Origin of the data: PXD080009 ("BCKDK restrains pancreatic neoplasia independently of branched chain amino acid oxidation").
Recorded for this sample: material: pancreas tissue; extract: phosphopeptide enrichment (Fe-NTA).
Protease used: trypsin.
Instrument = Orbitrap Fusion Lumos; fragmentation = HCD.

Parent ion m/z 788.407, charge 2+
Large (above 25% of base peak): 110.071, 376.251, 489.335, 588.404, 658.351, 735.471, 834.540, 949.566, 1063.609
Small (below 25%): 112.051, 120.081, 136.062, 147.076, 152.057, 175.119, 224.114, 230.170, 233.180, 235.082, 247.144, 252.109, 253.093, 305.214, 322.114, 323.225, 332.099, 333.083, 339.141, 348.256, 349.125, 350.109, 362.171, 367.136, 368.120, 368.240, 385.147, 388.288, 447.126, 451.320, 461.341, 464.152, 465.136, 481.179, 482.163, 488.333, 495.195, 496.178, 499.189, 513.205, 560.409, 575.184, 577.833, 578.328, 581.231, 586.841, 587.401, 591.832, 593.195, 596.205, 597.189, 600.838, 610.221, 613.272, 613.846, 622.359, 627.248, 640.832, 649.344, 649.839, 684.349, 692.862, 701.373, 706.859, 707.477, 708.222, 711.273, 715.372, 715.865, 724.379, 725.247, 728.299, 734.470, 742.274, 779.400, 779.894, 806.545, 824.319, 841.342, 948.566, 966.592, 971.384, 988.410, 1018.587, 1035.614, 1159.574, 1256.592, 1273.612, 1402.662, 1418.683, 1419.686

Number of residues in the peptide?
11 residues long.

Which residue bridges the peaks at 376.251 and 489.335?
The interval measures 113.084 and matches leucine or isoleucine (L/I), residue mass 113.084.

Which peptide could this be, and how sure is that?
1) [TMTpro]-ALVFVDNHDNQ: very high

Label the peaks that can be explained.
110.071 -> immonium H, 120.081 -> immonium F, 147.076 -> y1, 224.114 -> internal NH-CO, 247.144 -> internal VF, 252.109 -> internal NH, 253.093 -> internal HD, 305.214 -> intact tag, 348.256 -> a1, 362.171 -> internal FVD, 367.136 -> internal DNH, 376.251 -> b1, 461.341 -> a2, 481.179 -> internal NHDN, 482.163 -> internal DNHD, 489.335 -> b2, 495.195 -> y4-H2O, 496.178 -> y4-NH3, 513.205 -> y4, 560.409 -> a3, 588.404 -> b3, 591.832 -> b8-H2O++, 600.838 -> b8++, 610.221 -> y5-NH3, 627.248 -> y5, 649.344 -> b9-H2O++, 649.839 -> b9-NH3++, 658.351 -> b9++, 706.859 -> b10-NH3++, 707.477 -> a4, 715.372 -> b10++, 725.247 -> y6-NH3, 735.471 -> b4, 742.274 -> y6, 779.400 -> p-H2O++, 779.894 -> p-NH3++, 806.545 -> a5, 824.319 -> y7-NH3, 834.540 -> b5, 841.342 -> y7, 949.566 -> b6, 971.384 -> y8-NH3, 988.410 -> y8, 1035.614 -> a7, 1063.609 -> b7